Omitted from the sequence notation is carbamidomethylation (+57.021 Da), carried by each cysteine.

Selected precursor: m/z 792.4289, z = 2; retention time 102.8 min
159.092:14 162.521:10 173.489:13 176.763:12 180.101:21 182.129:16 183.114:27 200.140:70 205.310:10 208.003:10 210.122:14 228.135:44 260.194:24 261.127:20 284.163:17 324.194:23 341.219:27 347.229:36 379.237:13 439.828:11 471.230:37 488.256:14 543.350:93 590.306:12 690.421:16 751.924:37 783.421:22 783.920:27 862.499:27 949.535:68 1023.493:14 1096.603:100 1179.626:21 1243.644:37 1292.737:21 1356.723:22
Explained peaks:
260.194 → y2 +IK
347.229 → y3 +S
543.350 → y5 +PV
690.421 → y6 +F
862.499 → y8 +AT
949.535 → y9 +S
1096.603 → y10 +F
1243.644 → y11 +M[+15.9949]
1356.723 → y12 +L
228.135 → b2 +QV
341.219 → b3 +L
488.256 → b4 +M[+15.9949]
210.122 → b2-H2O
324.194 → b3-NH3
471.230 → b4-NH3
1023.493 → b9-H2O
200.140 → a2
783.421 → parent-H2O^2+
783.920 → parent-NH3^2+
261.127 → int(LM[+15.9949])
Top candidate: QVLM[+15.9949]FSATFPVSIK
Conf.: near certain
Could also be: none found
PTMs: oxidation on M4 | Error: +0.2 ppm | Explained intensity: 74% | Backbone bonds with an ion: 9 of 13 | Protein: RNA helicase (RvY_00717-1, A0A1D1UDR6)

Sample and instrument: The study covers Ramazzottius varieornatus and Hypsibius exemplaris. Conditions of this sample: material: storage cells; treatment: starved 48 h. Peptides were produced with trypsin as the protease. Fragmentation: HCD; instrument: Orbitrap Exploris 480.